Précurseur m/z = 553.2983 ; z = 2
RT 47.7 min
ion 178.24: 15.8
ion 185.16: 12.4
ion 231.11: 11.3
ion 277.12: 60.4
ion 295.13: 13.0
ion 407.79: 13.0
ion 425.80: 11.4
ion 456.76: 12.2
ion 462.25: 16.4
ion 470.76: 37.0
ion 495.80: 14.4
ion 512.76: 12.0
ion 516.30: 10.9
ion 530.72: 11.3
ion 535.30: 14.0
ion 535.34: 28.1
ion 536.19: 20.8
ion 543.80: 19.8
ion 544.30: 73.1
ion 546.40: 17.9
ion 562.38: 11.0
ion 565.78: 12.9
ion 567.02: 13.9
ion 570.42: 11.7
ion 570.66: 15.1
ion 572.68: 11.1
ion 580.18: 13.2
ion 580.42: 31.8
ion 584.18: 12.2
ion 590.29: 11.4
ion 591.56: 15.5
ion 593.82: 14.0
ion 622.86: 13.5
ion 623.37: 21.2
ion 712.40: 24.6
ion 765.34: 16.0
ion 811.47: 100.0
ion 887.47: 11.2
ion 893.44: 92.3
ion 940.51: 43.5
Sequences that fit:
1. VLKNQEVEF: very strong
Mods: none | Chemical formula: C50H80N12O16 | Calculated mass: 1104.5815 Da | Source protein: Iron-responsive element-binding protein 2 (IREB2, P48200) | Location: 214-222 | Organism: Homo sapiens | Residues the ladder does not order: V1-L2, N4-E6
Ion assignments:
ion 178.24: 15.8 = ?
ion 185.16: 12.4 = a2
ion 231.11: 11.3 = ?
ion 277.12: 60.4 = y2-18
ion 295.13: 13.0 = y2
ion 407.79: 13.0 = ?
ion 425.80: 11.4 = ?
ion 456.76: 12.2 = ?
ion 462.25: 16.4 = b8-17^2
ion 470.76: 37.0 = b8^2
ion 495.80: 14.4 = ?
ion 512.76: 12.0 = ?
ion 516.30: 10.9 = ?
ion 530.72: 11.3 = ?
ion 535.30: 14.0 = ?
ion 535.34: 28.1 = ?
ion 536.19: 20.8 = ?
ion 543.80: 19.8 = ?
ion 544.30: 73.1 = parent-18^2
ion 546.40: 17.9 = ?
ion 562.38: 11.0 = ?
ion 565.78: 12.9 = ?
ion 567.02: 13.9 = ?
ion 570.42: 11.7 = ?
ion 570.66: 15.1 = ?
ion 572.68: 11.1 = ?
ion 580.18: 13.2 = ?
ion 580.42: 31.8 = ?
ion 584.18: 12.2 = ?
ion 590.29: 11.4 = ?
ion 591.56: 15.5 = ?
ion 593.82: 14.0 = ?
ion 622.86: 13.5 = ?
ion 623.37: 21.2 = ?
ion 712.40: 24.6 = b6
ion 765.34: 16.0 = y6
ion 811.47: 100.0 = b7
ion 887.47: 11.2 = ?
ion 893.44: 92.3 = y7
ion 940.51: 43.5 = b8

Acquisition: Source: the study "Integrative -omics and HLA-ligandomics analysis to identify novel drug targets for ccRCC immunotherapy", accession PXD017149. Organism: Homo sapiens. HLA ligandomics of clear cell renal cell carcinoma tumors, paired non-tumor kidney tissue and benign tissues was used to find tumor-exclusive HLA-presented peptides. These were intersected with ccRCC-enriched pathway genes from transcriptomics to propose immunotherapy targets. Sample details: material: kidney tumor tissue; clinical group: clear cell renal cell carcinoma. Prep note: protease digestion skipped. Instrument: LTQ Orbitrap, CID.